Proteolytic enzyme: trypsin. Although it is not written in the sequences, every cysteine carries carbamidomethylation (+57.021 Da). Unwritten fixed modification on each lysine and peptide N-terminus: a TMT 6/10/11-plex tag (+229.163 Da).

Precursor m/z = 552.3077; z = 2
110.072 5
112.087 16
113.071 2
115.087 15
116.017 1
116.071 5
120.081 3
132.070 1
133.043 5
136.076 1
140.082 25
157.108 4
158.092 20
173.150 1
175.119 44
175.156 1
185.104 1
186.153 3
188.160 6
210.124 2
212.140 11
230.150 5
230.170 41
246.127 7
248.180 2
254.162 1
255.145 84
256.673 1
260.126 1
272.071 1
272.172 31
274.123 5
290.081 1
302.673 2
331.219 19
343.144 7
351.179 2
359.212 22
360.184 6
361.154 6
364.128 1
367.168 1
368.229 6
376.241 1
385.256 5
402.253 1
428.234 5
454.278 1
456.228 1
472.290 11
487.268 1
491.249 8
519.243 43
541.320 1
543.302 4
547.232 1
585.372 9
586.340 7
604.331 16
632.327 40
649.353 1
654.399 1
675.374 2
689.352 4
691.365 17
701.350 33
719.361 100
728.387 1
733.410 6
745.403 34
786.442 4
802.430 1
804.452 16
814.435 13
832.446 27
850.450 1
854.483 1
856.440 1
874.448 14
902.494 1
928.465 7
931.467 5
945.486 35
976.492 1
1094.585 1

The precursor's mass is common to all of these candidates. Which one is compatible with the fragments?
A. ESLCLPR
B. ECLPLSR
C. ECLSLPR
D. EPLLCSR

C fits best. The b and y ions that match come to 7 for A, 7 for B, 11 for C and 3 for D.

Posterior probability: 99%
Labelled peaks:
112.09,imm(R-NH3)
133.04,imm(C(cam))
157.11,y1-H2O
158.09,y1-NH3
175.12,y1
230.17,tag ion
246.13,CL-CO internal
254.16,y2-H2O
255.15,y2-NH3
272.17,y2
274.12,CL internal
331.22,a1
343.14,CLS-H2O internal
359.21,b1
361.15,CLS internal
368.23,y3-NH3
385.26,y3
454.28,y4-H2O
472.29,y4
491.25,a2
519.24,b2
543.30,parent-H2O++
585.37,y5
604.33,a3
632.33,b3
691.37,a4
701.35,b4-H2O
719.36,b4
745.40,y6
804.45,a5
814.44,b5-H2O
832.45,b5